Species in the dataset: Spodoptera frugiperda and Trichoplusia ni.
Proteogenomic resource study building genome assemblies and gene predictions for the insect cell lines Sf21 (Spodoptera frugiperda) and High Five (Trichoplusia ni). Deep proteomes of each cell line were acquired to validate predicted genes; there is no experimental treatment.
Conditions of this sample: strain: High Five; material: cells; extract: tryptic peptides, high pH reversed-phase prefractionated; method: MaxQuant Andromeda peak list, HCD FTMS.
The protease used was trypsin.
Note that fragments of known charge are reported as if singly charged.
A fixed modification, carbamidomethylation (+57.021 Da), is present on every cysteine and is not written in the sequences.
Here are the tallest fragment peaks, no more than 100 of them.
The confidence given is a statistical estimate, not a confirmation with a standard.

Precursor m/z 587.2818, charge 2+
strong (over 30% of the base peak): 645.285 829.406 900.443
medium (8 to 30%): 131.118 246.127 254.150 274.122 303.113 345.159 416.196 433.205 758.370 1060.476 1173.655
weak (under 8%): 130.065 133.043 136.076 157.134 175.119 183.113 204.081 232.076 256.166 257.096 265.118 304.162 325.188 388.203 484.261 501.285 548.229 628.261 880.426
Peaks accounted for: 175.119 = y1+ +R | 304.162 = y2+ +E | 433.205 = y3+ +E | 548.229 = y4+ +D | 645.285 = y5+ +P | 758.370 = y6+ +L | 829.406 = y7+ +A | 900.443 = y8+ +A | 1060.476 = y9+ +C | 274.122 = b2+ +LC | 345.159 = b3+ +A | 416.196 = b4+ +A | 628.261 = y5-NH3+ | 246.127 = a2+ | 388.203 = a4+ | 204.081 = int. CA-CO | 232.076 = int. CA | 256.166 = int. AAL | 303.113 = int. CAA | 133.043 = Imm-C(cam)
Top hit: LCAALPDEER - 0.95
Modifications: only the fixed ones
Formula: C48H80N14O18S
Calculated monoisotopic mass: 1172.5496 Da
Precursor mass error: -0.4 ppm
Matched intensity: 85%
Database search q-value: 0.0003
Protein: Signal recognition particle subunit SRP68 (LOC113492041, A0A7E5VA10)
Position in protein: 198-207
Species: Trichoplusia ni